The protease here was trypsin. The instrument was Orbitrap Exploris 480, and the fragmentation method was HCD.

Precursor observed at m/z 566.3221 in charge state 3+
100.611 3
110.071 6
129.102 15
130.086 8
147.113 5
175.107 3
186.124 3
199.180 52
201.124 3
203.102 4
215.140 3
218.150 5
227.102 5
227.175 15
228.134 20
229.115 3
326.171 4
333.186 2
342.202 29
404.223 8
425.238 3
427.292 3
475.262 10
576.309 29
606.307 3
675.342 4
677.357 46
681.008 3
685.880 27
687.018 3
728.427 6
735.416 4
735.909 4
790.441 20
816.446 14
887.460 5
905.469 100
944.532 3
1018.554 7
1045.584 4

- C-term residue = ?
  It is lysine (K).

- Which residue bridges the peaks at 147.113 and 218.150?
  The distance between the peaks is 71.037, which fits the residue mass of alanine (A), 71.037.

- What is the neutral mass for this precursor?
  (m/z − 1.00728) × 3 = 1695.944 Da.

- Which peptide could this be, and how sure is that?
  INVPEVTKPLSVSDAK
P(correct): 0.99
Other candidates: none

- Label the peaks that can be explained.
  129.102 -> y1-H2O; 130.086 -> y1-NH3; 147.113 -> y1; 201.124 -> y2-NH3; 218.150 -> y2; 228.134 -> b2; 326.171 -> internal VPE; 425.238 -> internal VPEV; 606.307 -> y6; 677.357 -> y13-NH3^2; 685.880 -> y13^2; 735.416 -> y14^2; 816.446 -> y8; 944.532 -> y9; 1045.584 -> y10

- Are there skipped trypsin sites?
  Missed cleavages: none.

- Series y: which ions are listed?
  y1, y2, y6, y8, y9, y10, y13 and y14.

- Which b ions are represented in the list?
  b2.